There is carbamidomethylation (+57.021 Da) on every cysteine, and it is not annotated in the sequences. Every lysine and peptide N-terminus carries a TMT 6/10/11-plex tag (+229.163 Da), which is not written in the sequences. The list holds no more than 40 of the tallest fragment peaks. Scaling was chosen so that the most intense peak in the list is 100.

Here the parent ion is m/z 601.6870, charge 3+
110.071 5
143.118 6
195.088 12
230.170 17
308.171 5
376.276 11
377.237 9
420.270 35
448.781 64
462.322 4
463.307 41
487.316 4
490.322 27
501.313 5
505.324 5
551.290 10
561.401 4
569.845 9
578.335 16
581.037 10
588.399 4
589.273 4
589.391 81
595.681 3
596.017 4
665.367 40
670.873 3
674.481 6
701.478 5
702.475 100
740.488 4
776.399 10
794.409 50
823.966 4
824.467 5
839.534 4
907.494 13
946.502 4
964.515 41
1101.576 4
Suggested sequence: FIVIHGIESDSK
Match probability: 99%
Chemical formula: C77[13C]8H137N17[15N]2O23
Calculated monoisotopic mass: 1802.0344 Da
Neutral mass: 1802.039 Da
Order not shown by the fragments: none
Annotated peaks: y1 376.28, y2 463.31, y3 578.34, y4 665.37, y5 794.41, y6 907.49, y7 964.52, y8 1101.58, y8++ 551.29, b1 377.24, b2 490.32, b3 589.39, b4 702.48, b5 839.53, b5++ 420.27, b6++ 448.78, b7++ 505.32, b8++ 569.85, b10++ 670.87, y5-H2O 776.40, y7-H2O 946.50, a3 561.40, a4 674.48, parent-H2O+++ 595.68, int(HG) 195.09, int(IHG) 308.17, immonium H 110.07, tag ion 230.17, parent-H2O+++ isotope 596.02

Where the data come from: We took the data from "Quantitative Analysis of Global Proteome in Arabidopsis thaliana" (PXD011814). The sample is from Arabidopsis thaliana. Recorded for this sample: material: seedling. Proteolysis was carried out with trypsin. Data were collected with HCD fragmentation on Q Exactive.